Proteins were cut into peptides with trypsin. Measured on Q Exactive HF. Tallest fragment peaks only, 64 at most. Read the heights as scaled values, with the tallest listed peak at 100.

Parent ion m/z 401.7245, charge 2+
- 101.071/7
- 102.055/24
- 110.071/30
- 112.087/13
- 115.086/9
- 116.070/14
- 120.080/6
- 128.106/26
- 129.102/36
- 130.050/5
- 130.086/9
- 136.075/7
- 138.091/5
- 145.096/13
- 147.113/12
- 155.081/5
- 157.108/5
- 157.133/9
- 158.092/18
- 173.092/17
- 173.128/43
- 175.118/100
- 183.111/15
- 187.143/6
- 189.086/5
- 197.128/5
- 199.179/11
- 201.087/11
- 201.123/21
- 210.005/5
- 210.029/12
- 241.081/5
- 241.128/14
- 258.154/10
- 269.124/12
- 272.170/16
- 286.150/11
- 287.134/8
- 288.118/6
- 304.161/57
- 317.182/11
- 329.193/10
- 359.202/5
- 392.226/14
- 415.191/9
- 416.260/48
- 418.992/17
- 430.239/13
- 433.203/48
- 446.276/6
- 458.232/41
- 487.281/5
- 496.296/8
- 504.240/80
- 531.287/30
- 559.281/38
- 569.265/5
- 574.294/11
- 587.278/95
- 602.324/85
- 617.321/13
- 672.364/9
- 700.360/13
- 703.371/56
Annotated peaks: 175.118 -> y1, 416.260 -> y3, 531.287 -> y4, 602.324 -> y5, 703.371 -> y6, 201.123 -> b2, 157.108 -> y1-H2O, 158.092 -> y1-NH3, 286.150 -> y2-NH3, 183.111 -> b2-H2O, 173.128 -> a2, 288.118 -> int(TAD), 101.071 -> imm. Q, 112.087 -> imm. R-NH3
Likeliest peptide: VTADLQR
Confidence: fairly high, 85%
Share of listed intensity explained: 35%
Cleavages seen: 5 of 6
Observed mass: 801.434 Da